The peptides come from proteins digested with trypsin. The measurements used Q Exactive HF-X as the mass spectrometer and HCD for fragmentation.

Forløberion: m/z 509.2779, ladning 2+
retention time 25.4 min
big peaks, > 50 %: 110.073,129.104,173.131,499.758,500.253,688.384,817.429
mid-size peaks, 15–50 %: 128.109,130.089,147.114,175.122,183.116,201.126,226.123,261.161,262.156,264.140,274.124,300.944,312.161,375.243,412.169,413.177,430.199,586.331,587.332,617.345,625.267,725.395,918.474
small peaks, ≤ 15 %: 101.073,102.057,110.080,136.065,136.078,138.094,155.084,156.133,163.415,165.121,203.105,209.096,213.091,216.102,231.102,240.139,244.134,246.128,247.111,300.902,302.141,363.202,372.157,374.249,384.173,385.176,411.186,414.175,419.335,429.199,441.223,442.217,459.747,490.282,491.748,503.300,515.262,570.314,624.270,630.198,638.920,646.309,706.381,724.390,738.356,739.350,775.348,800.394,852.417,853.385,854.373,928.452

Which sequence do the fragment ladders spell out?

The precursor has m/z 509.2779 and charge 2+, which gives a neutral mass of 1016.541 Da.

Reading the y ions from the C-terminus, with water plus a proton (19.018) as the start:
y1 175.122: +156.104 = R
y2 262.156: +87.034 = S
y3 375.243: +113.087 = L/I
y4 503.300: +128.057 = Q
y5 617.345: +114.045 = N
y6 688.384: +71.039 = A
y7 817.429: +129.045 = E
y8 918.474: +101.045 = T
Between the last y ion and the whole peptide (MH+): 99.07 = V

The peptide in the match is VTEANQISR, at 1016.525 Da by calculation. Caveat: nothing in these steps tells L from I.

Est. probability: 99%
Peak identities:
* 175.122 = y_1
* 262.156 = y_2
* 375.243 = y_3
* 503.300 = y_4
* 617.345 = y_5
* 688.384 = y_6
* 817.429 = y_7
* 918.474 = y_8
* 459.747 = y_8++
* 201.126 = b_2
* 800.394 = y_7-NH3
* 183.116 = b_2-H2O
* 312.161 = b_3-H2O
* 173.131 = a_2
* 302.141 = TEA internal
* 101.073 = imm(Q)
* 102.057 = imm(E)